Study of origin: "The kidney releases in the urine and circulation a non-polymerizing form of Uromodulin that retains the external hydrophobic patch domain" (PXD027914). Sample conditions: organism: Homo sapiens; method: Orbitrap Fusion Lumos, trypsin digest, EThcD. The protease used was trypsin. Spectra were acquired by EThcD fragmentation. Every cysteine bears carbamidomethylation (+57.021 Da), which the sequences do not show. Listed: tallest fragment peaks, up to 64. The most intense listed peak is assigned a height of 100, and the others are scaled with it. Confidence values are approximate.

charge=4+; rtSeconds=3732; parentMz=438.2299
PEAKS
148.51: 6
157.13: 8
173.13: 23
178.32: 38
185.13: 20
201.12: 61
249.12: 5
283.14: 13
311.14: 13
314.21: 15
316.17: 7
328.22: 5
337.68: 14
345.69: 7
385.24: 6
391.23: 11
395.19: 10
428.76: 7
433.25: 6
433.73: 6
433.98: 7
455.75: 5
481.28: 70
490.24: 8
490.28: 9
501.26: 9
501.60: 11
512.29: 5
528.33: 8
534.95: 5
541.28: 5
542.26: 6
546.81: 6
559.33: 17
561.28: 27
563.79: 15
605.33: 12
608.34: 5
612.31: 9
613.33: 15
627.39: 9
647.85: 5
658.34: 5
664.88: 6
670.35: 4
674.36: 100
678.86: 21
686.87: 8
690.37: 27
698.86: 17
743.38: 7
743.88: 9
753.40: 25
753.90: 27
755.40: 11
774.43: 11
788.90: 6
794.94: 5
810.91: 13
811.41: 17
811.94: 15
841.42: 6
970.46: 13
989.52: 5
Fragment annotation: 249.12: b2, 391.23: z7^2, 395.19: c3, 433.73: precursor-H2O^4, 433.98: precursor-NH3^4, 455.75: z8^2, 501.26: y12^3, 501.60: y12^3 iso1, 512.29: z9^2, 534.95: y13^3, 542.26: c4, 563.79: c8^2, 605.33: z10^2, 612.31: c9^2, 678.86: z11^2, 686.87: y11^2, 743.38: z12^2, 743.88: z12^2 iso1, 753.40: c12^2, 753.90: c12^2 iso1, 810.91: c13^2, 811.41: c13^2 iso1, 841.42: c6, 970.46: c7
Top hit: FTEFWIERPKPGDK
Reliability: confident, 99%
Calculated monoisotopic mass: 1748.8886 Da
Cleavages seen: 11 of 13
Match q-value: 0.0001
Order taken from the database: K10-G12